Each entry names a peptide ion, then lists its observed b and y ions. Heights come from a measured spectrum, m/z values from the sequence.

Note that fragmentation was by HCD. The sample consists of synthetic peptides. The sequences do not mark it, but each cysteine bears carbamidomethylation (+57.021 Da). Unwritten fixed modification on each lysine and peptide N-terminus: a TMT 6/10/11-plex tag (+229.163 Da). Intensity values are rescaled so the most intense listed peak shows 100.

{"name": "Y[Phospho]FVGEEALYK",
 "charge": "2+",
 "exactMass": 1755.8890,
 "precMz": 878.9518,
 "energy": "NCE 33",
 "peakList": [[376.28,100,"y1"],[473.20,55,"b1"],[539.34,51,"y2"],[620.27,34,"b2"],[652.42,28,"y3"],[719.34,47,"b3"],[723.46,38,"y4"],[776.36,13,"b4"],[852.50,24,"y5"],[905.40,28,"b5"],[981.55,8,"y6"],[1034.44,27,"b6"],[1038.57,44,"y7"],[1105.48,24,"b7"],[1137.64,15,"y8"],[1218.56,20,"b8"],[1284.70,41,"y9"],[1381.63,16,"b9"]]}

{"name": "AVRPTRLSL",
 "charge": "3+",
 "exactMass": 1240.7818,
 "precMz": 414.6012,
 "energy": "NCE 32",
 "peakList": [[132.10,33,"y1"],[219.13,30,"y2"],[278.69,100,"b3^2"],[301.21,45,"b1"],[327.22,2,"b4^2"],[343.71,21,"y6^2"],[377.74,7,"b5^2"],[400.28,61,"b2"],[421.76,4,"y7^2"],[455.79,7,"b6^2"],[471.30,11,"y8^2"],[512.33,2,"b7^2"],[555.85,2,"b8^2"],[589.37,14,"y5"],[686.42,75,"y6"]]}

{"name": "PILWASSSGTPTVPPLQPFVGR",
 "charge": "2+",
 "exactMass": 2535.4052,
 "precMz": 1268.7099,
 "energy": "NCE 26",
 "peakList": [[175.12,2,"y1"],[232.14,5,"y2"],[440.31,9,"b2"],[553.39,16,"b3"],[575.33,18,"y5"],[703.39,5,"y6"],[739.47,12,"b4"],[810.51,14,"b5"],[897.54,6,"b6"],[913.53,3,"y8"],[984.57,4,"b7"],[1010.58,100,"y9"],[1071.60,6,"b8"],[1109.65,2,"y10"],[1128.63,3,"b9"],[1229.67,25,"b10"],[1307.75,21,"y12"],[1427.77,4,"b12"],[1465.82,4,"y14"],[1526.84,31,"b13"],[1552.85,3,"y15"],[1639.88,2,"y16"],[1726.91,2,"y17"],[1797.95,3,"y18"]]}